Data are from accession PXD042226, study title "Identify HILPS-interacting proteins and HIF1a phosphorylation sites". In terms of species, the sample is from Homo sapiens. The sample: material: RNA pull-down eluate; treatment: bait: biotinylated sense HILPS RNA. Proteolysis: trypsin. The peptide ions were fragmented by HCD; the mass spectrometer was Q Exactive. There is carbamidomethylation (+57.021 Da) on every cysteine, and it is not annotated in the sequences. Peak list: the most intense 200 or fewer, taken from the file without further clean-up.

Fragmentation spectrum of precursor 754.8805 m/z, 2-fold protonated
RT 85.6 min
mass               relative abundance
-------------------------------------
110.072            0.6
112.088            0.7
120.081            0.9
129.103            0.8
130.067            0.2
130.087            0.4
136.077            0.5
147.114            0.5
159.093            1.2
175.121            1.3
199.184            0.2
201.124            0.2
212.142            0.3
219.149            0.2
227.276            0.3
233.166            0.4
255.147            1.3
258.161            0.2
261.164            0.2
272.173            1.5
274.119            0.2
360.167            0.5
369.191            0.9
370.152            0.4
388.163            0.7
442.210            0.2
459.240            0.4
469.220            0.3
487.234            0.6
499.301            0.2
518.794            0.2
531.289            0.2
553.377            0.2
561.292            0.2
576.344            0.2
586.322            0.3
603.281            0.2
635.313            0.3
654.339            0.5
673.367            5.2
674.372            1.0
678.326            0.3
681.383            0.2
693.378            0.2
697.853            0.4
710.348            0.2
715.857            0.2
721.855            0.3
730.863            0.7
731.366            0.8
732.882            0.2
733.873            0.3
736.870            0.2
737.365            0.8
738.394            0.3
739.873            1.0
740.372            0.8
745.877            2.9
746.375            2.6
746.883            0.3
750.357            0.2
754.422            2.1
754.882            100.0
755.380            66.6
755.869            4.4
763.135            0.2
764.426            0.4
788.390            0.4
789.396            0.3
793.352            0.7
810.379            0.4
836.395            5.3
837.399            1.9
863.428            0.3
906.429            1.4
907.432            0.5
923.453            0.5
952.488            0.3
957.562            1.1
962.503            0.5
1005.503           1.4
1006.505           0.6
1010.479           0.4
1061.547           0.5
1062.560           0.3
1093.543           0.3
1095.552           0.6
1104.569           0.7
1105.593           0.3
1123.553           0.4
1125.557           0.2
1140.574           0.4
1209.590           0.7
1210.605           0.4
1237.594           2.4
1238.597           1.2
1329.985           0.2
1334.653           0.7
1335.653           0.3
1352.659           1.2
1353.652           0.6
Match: GGSWVVIDSSINPR with a sodium ion in place of a proton (+21.982 Da) (unlocalised) (high)
Assignments: 112.09 -> immonium R-NH3, 159.09 -> immonium W, 175.12 -> y1, 201.12 -> internal SI, 255.15 -> y2-NH3, 272.17 -> y2, 274.12 -> internal SW, 360.17 -> a4, 369.19 -> y3-NH3, 370.15 -> b4-H2O, 388.16 -> b4, 459.24 -> a5, 469.22 -> b5-H2O, 487.23 -> b5, 499.30 -> y4, 561.29 -> y10^2, 586.32 -> y5, 654.34 -> y11^2, 673.37 -> y6, 674.37 -> y6 isotope, 681.38 -> b7-H2O, 697.85 -> y12^2, 745.88 -> precursor-H2O^2, 746.38 -> precursor-H2O^2 isotope, 746.88 -> precursor-H2O^2 2nd isotope, 754.88 -> precursor^2, 755.38 -> precursor^2 isotope, 793.35 -> y7-NH3, 810.38 -> y7, 836.40 -> b8, 837.40 -> b8 isotope, 906.43 -> y8-NH3, 907.43 -> y8-NH3 isotope, 923.45 -> y8, 1005.50 -> y9-NH3, 1006.51 -> y9-NH3 isotope, 1010.48 -> b10, 1095.55 -> a11, 1104.57 -> y10-NH3, 1123.55 -> b11, 1209.59 -> a12, 1237.59 -> b12, 1238.60 -> b12 isotope, 1334.65 -> b13, 1335.65 -> b13 isotope